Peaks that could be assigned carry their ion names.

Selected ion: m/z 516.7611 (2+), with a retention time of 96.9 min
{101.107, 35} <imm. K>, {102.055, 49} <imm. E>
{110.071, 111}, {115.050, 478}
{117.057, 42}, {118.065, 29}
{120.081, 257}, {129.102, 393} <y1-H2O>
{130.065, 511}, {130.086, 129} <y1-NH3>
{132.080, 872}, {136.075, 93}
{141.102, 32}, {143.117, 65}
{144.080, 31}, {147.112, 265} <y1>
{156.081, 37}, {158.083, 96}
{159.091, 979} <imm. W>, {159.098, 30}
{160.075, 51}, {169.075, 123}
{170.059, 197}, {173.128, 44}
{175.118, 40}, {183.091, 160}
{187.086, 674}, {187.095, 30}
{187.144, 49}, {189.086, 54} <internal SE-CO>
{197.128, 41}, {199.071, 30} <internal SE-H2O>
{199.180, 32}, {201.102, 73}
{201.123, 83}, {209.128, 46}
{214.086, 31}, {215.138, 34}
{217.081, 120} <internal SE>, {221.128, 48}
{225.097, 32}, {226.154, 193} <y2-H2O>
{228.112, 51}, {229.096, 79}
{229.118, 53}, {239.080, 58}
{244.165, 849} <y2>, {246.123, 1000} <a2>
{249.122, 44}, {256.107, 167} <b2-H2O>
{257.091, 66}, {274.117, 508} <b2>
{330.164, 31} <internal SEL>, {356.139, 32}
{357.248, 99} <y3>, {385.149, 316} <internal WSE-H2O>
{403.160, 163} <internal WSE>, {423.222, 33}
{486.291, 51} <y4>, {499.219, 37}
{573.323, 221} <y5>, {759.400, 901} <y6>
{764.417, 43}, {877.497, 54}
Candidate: SWWSELPK
How sure: 98%
Other possibilities: none in contention
Molecular formula: C50H69N11O13; Theoretical neutral mass: 1031.5076 Da; Precursor mass error: +0.0 ppm; Residues whose order the peaks leave open: S1-W2

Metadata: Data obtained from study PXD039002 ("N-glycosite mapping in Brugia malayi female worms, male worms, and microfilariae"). Derived from Brugia malayi. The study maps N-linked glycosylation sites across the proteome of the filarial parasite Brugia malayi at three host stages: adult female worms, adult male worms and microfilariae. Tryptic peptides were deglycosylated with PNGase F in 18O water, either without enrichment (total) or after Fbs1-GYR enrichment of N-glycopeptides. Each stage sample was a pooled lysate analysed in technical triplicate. Experimental condition: material: microfilariae; time: microfilariae; treatment: PNGase F deglycosylation in 18O water; extract: total tryptic peptides (no enrichment). Proteins were cut into peptides with trypsin. The fragmentation method was HCD, and the measurements were made on Q Exactive.